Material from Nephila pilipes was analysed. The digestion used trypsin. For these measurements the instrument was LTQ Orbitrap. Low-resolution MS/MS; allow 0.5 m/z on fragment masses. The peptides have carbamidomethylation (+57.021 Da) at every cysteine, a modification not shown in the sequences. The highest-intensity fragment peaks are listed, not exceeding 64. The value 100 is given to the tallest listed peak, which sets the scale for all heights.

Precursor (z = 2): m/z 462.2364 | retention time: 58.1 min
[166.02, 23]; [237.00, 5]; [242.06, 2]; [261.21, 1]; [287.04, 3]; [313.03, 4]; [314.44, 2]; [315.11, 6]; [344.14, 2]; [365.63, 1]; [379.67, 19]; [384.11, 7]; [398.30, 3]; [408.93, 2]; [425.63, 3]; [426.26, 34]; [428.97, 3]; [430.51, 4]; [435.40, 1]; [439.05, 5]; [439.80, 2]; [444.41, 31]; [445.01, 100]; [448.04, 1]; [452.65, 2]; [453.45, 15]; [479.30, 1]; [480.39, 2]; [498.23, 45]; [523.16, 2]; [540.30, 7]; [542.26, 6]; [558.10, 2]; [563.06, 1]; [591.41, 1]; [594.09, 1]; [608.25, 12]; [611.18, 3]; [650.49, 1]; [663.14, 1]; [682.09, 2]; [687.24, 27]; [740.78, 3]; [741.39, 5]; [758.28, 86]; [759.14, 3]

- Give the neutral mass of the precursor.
  Subtract 1.00728 from the m/z and multiply the result by 2: 922.458 Da.

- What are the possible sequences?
  LQALNM[Oxidation]AF
How sure: 0.99
Alternative assignments: none in contention

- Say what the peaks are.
  166.02 = y1 | 237.00 = y2 | 384.11 = y3 | 498.23 = y4 | 611.18 = y5 | 313.03 = b3 | 426.26 = b4 | 540.30 = b5 | 687.24 = b6 | 758.28 = b7 | 741.39 = b7-NH3 | 453.45 = prec-H2O++ | 759.14 = b7 isotope

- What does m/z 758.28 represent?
  m/z 758.28 is labelled b7, which refers to the first 7 residues (LQALNMA), charge 1+.

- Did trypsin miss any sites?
  Zero.

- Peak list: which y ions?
  y1, y2, y3, y4 and y5.